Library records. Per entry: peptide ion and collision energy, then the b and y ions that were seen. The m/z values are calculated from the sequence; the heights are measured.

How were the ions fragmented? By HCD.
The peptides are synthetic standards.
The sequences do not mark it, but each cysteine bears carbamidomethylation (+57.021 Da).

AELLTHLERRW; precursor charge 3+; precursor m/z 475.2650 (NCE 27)
• 201.087;190 b2
• 314.171;40 b3
• 448.746;30 y6++
• 499.270;190 y7++
• 517.299;20 y3
• 555.812;400 y8++
• 612.354;999 y9++
• 676.875;210 y10++

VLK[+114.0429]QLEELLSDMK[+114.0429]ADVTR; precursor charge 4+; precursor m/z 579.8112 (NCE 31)
• 175.119;90 y1
• 213.160;260 b2
• 276.167;230 y2
• 292.182;60 b4++
• 348.724;50 b5++
• 375.235;240 y3
• 402.222;180 y6++
• 413.245;90 b6++
• 455.298;110 b3
• 467.742;360 y7++
• 477.766;100 b7++
• 490.262;480 y4
• 525.256;170 y8++
• 534.308;90 b8++
• 561.299;999 y5
• 568.772;779 y9++
• 583.356;180 b4
• 590.850;30 b9++
• 625.314;729 y10++
• 681.856;300 y11++
• 702.028;250 y16+++
• 739.723;50 y17+++
• 746.377;260 y12++
• 803.437;320 y6
• 810.898;120 y13++
• 825.483;150 b6
• 867.441;60 y14++
• 931.470;30 y15++
• 934.477;170 y7
• 954.525;280 b7
• 1049.504;210 y8
• 1067.609;140 b8
• 1136.536;330 y9
• 1249.620;50 y10

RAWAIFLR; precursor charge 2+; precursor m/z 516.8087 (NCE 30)
• 175.119;999 y1
• 228.146;50 b2
• 288.203;60 y2
• 299.677;30 b5++
• 373.211;20 b6++
• 403.240;20 y6++
• 414.225;10 b3
• 435.271;50 y3
• 485.262;160 b4
• 548.355;80 y4
• 598.346;500 b5
• 619.393;140 y5
• 745.414;609 b6
• 805.472;320 y6
• 858.498;559 b7
• 876.509;619 y7

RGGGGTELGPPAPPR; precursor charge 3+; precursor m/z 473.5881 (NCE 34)
• 175.119;40 y1
• 185.116;20 y3++
• 269.161;180 y5++
• 272.172;20 y2
• 308.146;10 b7++
• 317.687;410 y6++
• 369.224;200 y3
• 385.194;30 b5
• 440.262;120 y4
• 486.242;80 b6
• 537.314;999 y5
• 615.284;789 b7
• 634.367;320 y6
• 691.389;240 y7
• 728.369;90 b8
• 785.390;470 b9
• 804.473;20 y8

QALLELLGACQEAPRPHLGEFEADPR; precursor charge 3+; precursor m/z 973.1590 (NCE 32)
• 175.119;50 y1
• 200.103;60 b2
• 272.172;999 y2
• 313.187;110 b3
• 426.271;20 b4
• 555.314;30 b5
• 668.398;20 b6
• 796.402;20 y14++
• 1004.968;20 y17++
• 1040.487;20 y18++
• 1068.998;100 y19++
• 1125.540;50 y20++
• 1182.082;40 y21++
• 1246.603;30 y22++
• 1303.145;20 y23++
• 1323.653;10 b24++
• 1359.687;10 y24++

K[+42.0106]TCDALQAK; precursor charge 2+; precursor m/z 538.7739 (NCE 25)
• 147.113;90 y1
• 218.150;200 y2
• 272.160;420 b2
• 346.208;140 y3
• 403.197;40 y7++
• 430.203;30 b7++
• 432.191;70 b3
• 453.721;20 y8++
• 459.293;80 y4
• 530.330;90 y5
• 547.218;80 b4
• 618.255;80 b5
• 645.357;180 y6
• 731.339;70 b6
• 805.387;999 y7
• 859.398;90 b7
• 906.435;410 y8
• 930.435;50 b8

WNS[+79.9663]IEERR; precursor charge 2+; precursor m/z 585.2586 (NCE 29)
• 175.119;809 y1
• 301.130;310 b2
• 331.220;999 y2
• 351.698;759 y5++
• 435.197;380 y6++
• 460.263;480 y3
• 468.128;260 b3
• 492.219;230 y7++
• 589.305;420 y4
• 869.388;300 y6